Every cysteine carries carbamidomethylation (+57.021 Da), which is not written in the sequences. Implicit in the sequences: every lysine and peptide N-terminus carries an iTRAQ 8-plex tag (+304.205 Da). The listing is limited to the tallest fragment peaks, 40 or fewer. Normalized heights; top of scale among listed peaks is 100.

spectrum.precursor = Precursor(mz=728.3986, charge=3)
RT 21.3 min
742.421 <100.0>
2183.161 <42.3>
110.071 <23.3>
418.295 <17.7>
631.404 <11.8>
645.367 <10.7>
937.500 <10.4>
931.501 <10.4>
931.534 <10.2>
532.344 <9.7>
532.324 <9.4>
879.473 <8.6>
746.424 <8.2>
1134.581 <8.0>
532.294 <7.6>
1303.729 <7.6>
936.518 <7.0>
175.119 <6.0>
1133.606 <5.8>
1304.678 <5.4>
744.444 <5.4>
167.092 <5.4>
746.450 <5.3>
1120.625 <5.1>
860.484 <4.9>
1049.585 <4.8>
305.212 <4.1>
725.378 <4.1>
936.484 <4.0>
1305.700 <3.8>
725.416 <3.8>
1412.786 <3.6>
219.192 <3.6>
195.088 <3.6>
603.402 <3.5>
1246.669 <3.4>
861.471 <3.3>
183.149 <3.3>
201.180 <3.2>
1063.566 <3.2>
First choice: INVN(+0.98)GGAMALGHPLGATGAR isolated at M+1
P(correct): 0.90
Chemical formula: C86[13C]7H156N29[15N]O28S
Monoisotopic mass: 2181.1631 Da
Neutral mass: 2182.174 Da (M+1 peak)
Order not shown by the fragments: G15-A19
Labelled peaks: 110.071 = imm(H), 167.092 = internal GH-CO, 175.119 = y1, 195.088 = internal GH, 305.212 = tag ion, 418.295 = b1, 532.294 = y6, 532.344 = b2, 603.402 = a3, 631.404 = b3, 645.367 = y7, 742.421 = y8, 746.424 = b4, 860.484 = b6, 861.471 = y9-H2O, 879.473 = y9, 931.501 = b7, 936.518 = y10, 1049.585 = y11, 1120.625 = y12, 1133.606 = b9, 1246.669 = b10, 1304.678 = y14-H2O

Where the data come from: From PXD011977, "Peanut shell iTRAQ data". Species sampled: Arachis hypogaea. Recorded for this sample: run type: fraction series; material: shell; extract: high-pH reversed-phase peptide fraction; itraq channels: mixed treatment conditions. The digestion used trypsin. Instrument used: TripleTOF 5600.